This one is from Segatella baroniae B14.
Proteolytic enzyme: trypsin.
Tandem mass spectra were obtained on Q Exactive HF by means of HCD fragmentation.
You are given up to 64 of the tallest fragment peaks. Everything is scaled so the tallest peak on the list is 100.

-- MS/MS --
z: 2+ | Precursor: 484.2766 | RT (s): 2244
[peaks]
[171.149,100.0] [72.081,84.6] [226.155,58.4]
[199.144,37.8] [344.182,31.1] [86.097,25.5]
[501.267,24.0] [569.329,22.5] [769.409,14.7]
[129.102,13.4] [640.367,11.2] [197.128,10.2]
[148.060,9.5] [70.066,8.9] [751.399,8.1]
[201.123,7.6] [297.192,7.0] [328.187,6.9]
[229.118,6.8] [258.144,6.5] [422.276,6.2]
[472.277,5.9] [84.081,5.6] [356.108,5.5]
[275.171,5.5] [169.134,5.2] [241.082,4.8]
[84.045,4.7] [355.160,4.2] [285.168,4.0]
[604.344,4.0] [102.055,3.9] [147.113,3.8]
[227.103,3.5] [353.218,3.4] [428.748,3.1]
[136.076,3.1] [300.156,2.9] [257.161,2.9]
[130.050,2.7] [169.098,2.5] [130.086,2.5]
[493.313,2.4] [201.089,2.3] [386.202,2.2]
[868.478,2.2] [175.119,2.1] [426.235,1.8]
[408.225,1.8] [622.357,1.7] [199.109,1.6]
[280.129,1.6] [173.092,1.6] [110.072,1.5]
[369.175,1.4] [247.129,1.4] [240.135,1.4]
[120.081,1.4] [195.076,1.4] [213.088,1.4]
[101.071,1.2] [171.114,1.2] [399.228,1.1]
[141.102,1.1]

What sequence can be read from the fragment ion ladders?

Precursor neutral mass is 966.539 Da (m/z 484.2766, charge state 2+).

Here is the y series, read from the C-terminus and starting from water plus a proton (19.018):
y1 148.060: +129.042 = E
y2 247.129: +99.069 = V
y3 344.182: +97.053 = P
y4 472.277: +128.095 = K
y5 569.329: +97.052 = P
y6 640.367: +71.038 = A
y7 769.409: +129.042 = E
y8 868.478: +99.069 = V
Gap from the last y ion to MH+: 99.07 = V

b series, N-terminal end first, starting from the mass of a proton (1.007):
b2 199.144: +198.137 = a mass that would fit V + V
b3 328.187: +129.043 = E
b4 399.228: +71.041 = A

Peptide: VVEAPKPVE | calculated mass: 966.539 Da.

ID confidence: very strong
Fragment ions: 171.149 = a2, 72.081 = imm V, 226.155 = internal PK, 199.144 = b2, 344.182 = y3, 569.329 = y5, 769.409 = y7, 640.367 = y6, 197.128 = internal PV, 148.060 = y1, 70.066 = imm P, 751.399 = y7-H2O, 297.192 = internal APK, 328.187 = b3, 229.118 = y2-H2O, 422.276 = internal PKPV, 472.277 = y4, 84.081 = imm K-NH3, 169.134 = internal PV-CO, 84.045 = imm E-H2O, 285.168 = y5++, 102.055 = imm E, 300.156 = internal VEA, 130.050 = y1-H2O, 169.098 = internal AP, 201.089 = internal EA, 868.478 = y8, 426.235 = internal EAPK, 622.357 = y6-H2O, 173.092 = internal EA-CO, 247.129 = y2, 399.228 = b4, 141.102 = internal AP-CO